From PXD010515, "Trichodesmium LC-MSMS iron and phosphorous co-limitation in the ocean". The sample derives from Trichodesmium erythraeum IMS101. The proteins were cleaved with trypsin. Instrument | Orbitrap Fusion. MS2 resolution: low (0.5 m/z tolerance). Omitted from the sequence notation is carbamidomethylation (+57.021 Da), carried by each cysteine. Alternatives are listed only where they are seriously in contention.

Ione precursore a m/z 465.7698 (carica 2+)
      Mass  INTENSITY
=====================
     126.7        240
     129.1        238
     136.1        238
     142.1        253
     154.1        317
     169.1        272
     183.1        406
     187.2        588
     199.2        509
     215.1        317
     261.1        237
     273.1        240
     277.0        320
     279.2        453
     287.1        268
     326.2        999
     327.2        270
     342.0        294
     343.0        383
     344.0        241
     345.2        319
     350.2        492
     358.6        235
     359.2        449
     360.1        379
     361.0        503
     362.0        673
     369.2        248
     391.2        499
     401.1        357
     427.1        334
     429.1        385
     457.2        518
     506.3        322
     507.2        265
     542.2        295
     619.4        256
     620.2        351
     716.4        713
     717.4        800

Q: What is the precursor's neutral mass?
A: Mass (neutral) 929.525 Da, computed as (m/z − 1.00728) × 2.

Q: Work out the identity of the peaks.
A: 391.2: y3 +MLK | 506.3: y4 +D | 619.4: y5 +L | 716.4: y6 +P | 358.6: y6++ | 215.1: b2 +IT | 129.1: y1-H2O | 187.2: a2

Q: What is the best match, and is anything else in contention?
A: ITPLDMLK
Posterior probability: 95%